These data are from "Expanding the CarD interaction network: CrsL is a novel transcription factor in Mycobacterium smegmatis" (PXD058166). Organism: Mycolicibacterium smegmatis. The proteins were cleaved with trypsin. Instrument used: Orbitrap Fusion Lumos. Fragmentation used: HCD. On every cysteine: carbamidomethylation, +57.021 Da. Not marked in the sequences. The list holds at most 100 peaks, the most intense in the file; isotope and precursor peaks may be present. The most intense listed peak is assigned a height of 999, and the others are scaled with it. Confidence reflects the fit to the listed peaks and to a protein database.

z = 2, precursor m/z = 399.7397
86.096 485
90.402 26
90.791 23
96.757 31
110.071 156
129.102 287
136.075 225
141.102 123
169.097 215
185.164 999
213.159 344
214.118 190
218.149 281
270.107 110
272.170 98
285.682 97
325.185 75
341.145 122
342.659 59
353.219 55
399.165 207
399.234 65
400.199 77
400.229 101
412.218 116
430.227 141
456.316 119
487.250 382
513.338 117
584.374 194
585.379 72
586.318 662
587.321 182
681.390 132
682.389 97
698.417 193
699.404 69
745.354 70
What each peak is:
86.096	imm(L/I)
129.102	y1-H2O
185.164	a2
213.159	b2
218.149	y2
270.107	GPD internal
341.145	GPDA internal
412.218	y4-H2O
430.227	y4
487.250	y5
586.318	y6
587.321	y6 13C
681.390	y7-H2O
682.389	y7-H2O 13C
699.404	y7
Sequence: VLVGPDAK, high
Chemical formula: C36H63N9O11
Calculated mass: 797.4647 Da
Error: +0.2 ppm
Bonds covered: 5 of 7
Source protein: Putative oxidoreductase SadH (MSMEI_4926, I7FJ79)
Protein positions: 240-247
Organism: Mycolicibacterium smegmatis
Precursor neutral mass: 797.465 Da
Stretches of unproven order: P5-D6, A7-K8